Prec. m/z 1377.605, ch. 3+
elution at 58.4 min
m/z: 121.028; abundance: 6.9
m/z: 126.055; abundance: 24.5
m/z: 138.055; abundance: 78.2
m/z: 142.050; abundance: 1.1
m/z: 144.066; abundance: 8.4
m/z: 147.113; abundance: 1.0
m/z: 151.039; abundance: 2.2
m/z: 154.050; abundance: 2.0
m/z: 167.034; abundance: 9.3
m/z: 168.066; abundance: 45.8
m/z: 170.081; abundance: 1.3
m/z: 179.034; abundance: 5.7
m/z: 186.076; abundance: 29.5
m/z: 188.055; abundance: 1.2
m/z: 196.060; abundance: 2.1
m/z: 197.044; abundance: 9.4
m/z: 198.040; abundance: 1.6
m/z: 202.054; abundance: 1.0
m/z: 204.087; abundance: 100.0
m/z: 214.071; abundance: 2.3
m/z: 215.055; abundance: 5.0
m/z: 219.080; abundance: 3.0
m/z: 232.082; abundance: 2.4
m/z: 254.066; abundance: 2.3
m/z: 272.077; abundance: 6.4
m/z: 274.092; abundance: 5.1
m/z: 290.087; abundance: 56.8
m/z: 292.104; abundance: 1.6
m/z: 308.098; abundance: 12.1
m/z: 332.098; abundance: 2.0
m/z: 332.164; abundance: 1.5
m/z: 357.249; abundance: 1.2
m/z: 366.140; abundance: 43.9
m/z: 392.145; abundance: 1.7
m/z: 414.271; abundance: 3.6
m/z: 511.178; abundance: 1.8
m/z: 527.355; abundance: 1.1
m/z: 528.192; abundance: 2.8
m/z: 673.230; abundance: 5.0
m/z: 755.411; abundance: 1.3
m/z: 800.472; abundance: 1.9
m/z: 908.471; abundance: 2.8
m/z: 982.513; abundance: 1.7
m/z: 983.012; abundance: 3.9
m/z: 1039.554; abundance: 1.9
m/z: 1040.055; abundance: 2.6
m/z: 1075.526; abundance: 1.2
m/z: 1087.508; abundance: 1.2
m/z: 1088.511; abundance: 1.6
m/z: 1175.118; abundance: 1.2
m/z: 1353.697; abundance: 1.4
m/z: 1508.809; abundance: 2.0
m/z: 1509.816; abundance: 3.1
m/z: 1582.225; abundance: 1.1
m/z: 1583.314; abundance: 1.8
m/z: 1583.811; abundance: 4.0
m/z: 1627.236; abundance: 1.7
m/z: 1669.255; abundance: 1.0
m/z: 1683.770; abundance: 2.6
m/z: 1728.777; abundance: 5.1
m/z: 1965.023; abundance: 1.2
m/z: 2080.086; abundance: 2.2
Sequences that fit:
#1 FDEFFSQGC(cam)APGYEKNSTLC(cam)DLC(cam)IGPLK carrying about 876 Da of N-glycan of unsettled composition, taking the precursor as the M+1 isotope peak (0.90)
Matched peaks: 138.055 HexNAc fragment, 144.066 HexNAc fragment, 147.113 y1, 168.066 HexNAc-2H2O, 186.076 HexNAc-H2O, 204.087 HexNAc, 357.249 y3, 366.140 HexHexNAc, 392.145 b3, 414.271 y4, 527.355 y5, 528.192 Hex2HexNAc, 800.472 y7, 1075.526 y9, 1627.236 Y0 2+, 1728.777 Y1 2+

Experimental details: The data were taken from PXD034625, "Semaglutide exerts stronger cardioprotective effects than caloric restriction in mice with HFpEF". Sample origin: Mus musculus. Proteins from plasma digested with trypsin, peptides fractionated offline (Dionex Ultimate 3000), separated by Easy-nLC 1200 and measured on Orbitrap Exploris 480 or Q Exactive HF; DDA library runs, DIA for samples. Sample details: material: blood plasma. enzyme=trypsin. The peptide ions were fragmented by HCD.